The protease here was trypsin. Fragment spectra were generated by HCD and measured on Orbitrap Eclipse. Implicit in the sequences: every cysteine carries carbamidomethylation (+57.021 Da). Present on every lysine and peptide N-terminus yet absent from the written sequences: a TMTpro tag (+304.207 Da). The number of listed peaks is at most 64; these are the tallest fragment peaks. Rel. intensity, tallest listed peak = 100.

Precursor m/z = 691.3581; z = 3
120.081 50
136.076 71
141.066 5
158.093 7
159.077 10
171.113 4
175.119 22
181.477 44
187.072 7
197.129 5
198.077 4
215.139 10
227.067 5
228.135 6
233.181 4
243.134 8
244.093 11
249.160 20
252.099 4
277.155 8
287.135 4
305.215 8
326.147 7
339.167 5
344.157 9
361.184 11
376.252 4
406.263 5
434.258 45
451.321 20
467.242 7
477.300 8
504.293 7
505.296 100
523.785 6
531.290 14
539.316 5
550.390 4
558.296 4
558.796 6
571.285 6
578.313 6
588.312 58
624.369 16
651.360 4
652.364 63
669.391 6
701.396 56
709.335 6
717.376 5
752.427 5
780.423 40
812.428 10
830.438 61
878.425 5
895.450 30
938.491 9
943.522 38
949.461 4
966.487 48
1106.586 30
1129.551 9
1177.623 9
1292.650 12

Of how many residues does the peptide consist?
The peptide is 16 residues long.

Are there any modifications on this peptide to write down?
Yes, modified as follows: deamidation on N5.

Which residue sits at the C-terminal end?
Arginine, R.

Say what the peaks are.
y1 +R = 175.119, y3 +GE = 361.184, y5 +GL = 531.290, y6 +G = 588.312, y7 +L = 701.396, y8 +E = 830.438, y9 +L = 943.522, y10 +Y = 1106.586, y11 +A = 1177.623, y12 +N(deam) = 1292.650, b1 +E = 434.258, b2 +A = 505.296, b3 +F = 652.364, b4 +Q = 780.423, b5 +N(deam) = 895.450, b6 +A = 966.487, b7 +Y = 1129.551, y1-17 = 158.093, y2-17 = 287.135, y3-17 = 344.157, y6-17 = 571.285, y8-18 = 812.428, b5-17 = 878.425, b6-17 = 949.461, a1 = 406.263, a2 = 477.300, a3 = 624.369, a4 = 752.427, a6 = 938.491, internal-N(deam)A-28 = 159.077, internal-LG = 171.113, internal-N(deam)A = 187.072, internal-LE-28 = 215.139, internal-LGG = 228.135, internal-LE = 243.134, internal-QN(deam) = 244.093, internal-YL-28 = 249.160, internal-YL = 277.155, immonium F = 120.081, immonium Y = 136.076, tag ion = 305.215

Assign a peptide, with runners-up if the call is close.
EAFQN(deam)AYLELGGLGER
Probability correct: 99%